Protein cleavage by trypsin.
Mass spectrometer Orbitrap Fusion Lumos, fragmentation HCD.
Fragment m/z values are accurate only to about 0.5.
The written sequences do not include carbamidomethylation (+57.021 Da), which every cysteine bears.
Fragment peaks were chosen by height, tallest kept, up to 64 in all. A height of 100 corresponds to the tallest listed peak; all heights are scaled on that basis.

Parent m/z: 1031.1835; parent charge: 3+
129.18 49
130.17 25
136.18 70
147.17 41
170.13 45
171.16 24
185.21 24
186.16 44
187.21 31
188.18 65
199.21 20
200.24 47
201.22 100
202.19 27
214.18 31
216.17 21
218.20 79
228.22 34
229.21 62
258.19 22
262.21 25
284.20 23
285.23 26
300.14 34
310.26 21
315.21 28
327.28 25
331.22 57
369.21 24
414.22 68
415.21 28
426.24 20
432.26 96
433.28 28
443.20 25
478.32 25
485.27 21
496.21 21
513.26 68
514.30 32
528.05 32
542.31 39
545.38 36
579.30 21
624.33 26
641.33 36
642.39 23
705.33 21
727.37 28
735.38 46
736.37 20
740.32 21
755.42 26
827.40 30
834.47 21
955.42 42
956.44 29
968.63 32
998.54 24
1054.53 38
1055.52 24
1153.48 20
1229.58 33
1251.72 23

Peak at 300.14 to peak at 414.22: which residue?
The residue matching the gap of 114.08 is asparagine (N), residue mass 114.04.

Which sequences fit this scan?
DIANVKGEQVVNIGSQDM(ox)NDNVW(kyn)LTLAK
Est. probability: 90%

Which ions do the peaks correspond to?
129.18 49 y1-H2O
130.17 25 ?
136.18 70 ?
147.17 41 y1
170.13 45 ?
171.16 24 ?
185.21 24 ?
186.16 44 ?
187.21 31 ?
188.18 65 ?
199.21 20 ?
200.24 47 ?
201.22 100 ?
202.19 27 ?
214.18 31 ?
216.17 21 ?
218.20 79 y2
228.22 34 ?
229.21 62 b2
258.19 22 ?
262.21 25 ?
284.20 23 ?
285.23 26 ?
300.14 34 b3
310.26 21 ?
315.21 28 ?
327.28 25 ?
331.22 57 y3
369.21 24 ?
414.22 68 b4
415.21 28 ?
426.24 20 ?
432.26 96 y4
433.28 28 y4 iso1
443.20 25 ?
478.32 25 b9^2
485.27 21 a5
496.21 21 b5-NH3
513.26 68 b5
514.30 32 ?
528.05 32 b10^2
542.31 39 ?
545.38 36 y5
579.30 21 ?
624.33 26 b6-NH3
641.33 36 b6
642.39 23 ?
705.33 21 ?
727.37 28 ?
735.38 46 y6
736.37 20 y6 iso1
740.32 21 ?
755.42 26 ?
827.40 30 b8
834.47 21 y7
955.42 42 b9 or y26^3
956.44 29 ?
968.63 32 ?
998.54 24 ?
1054.53 38 b10
1055.52 24 b10 iso1
1153.48 20 b11
1229.58 33 ?
1251.72 23 ?

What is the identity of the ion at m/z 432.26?
Peak m/z 432.26 -> y4: the last 4 residues (TLAK), charge 1+.

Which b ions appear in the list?
b2, b3, b4, b5, b6, b8, b9, b10 and b11.